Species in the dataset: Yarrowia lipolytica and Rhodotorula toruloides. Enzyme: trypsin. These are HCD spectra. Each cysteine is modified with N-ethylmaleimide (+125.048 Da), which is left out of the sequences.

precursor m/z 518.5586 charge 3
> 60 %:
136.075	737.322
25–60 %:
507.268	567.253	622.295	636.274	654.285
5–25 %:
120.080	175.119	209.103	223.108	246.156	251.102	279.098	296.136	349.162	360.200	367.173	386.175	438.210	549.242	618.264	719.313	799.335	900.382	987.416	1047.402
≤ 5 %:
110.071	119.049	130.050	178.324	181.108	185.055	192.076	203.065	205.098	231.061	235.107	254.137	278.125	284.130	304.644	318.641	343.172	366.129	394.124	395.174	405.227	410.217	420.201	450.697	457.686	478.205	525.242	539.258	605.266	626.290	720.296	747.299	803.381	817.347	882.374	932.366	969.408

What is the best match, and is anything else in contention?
{"AHSAAESYDDFNAR": "99%"}

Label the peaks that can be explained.
y1 = 175.12; y2 = 246.16; y3 = 360.20; y4 = 507.27; y4²⁺ = 254.14; y5 = 622.30; y6 = 737.32; y7 = 900.38; y7²⁺ = 450.70; y8 = 987.42; b2 = 209.10; b3 = 296.14; b4 = 367.17; b5 = 438.21; b6 = 567.25; b6²⁺ = 284.13; b7 = 654.29; b8 = 817.35; b9 = 932.37; b10 = 1047.40; y3-NH3 = 343.17; y5-NH3 = 605.27; y6-H2O = 719.31; y6-NH3 = 720.30; y7-H2O = 882.37; y8-H2O = 969.41; b3-H2O = 278.13; b4-H2O = 349.16; b5-H2O = 420.20; b6-H2O = 549.24; b7-H2O = 636.27; b7-H2O²⁺ = 318.64; b8-H2O = 799.34; b9-H2O²⁺ = 457.69; a2 = 181.11; a5 = 410.22; a6 = 539.26; a7 = 626.29; internal DD-CO = 203.07; internal SY-CO = 223.11; internal DD = 231.06; internal SY = 251.10; internal YD = 279.10; internal SYD = 366.13; internal YDD = 394.12; immonium H = 110.07; immonium F = 120.08; immonium Y = 136.08

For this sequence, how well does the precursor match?
-0.2 ppm, based on a calculated m/z of 518.5587.

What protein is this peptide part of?
Cytochrome c oxidase subunit 6, mitochondrial (RHTO0S_19e02300g, A0A061BFE8, Rhodotorula toruloides), residues 29 to 42; it is shared, with other genes numbering 2.

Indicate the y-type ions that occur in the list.
y1, y2, y3, y4, y5, y6, y7 and y8.

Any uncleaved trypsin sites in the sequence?
Zero.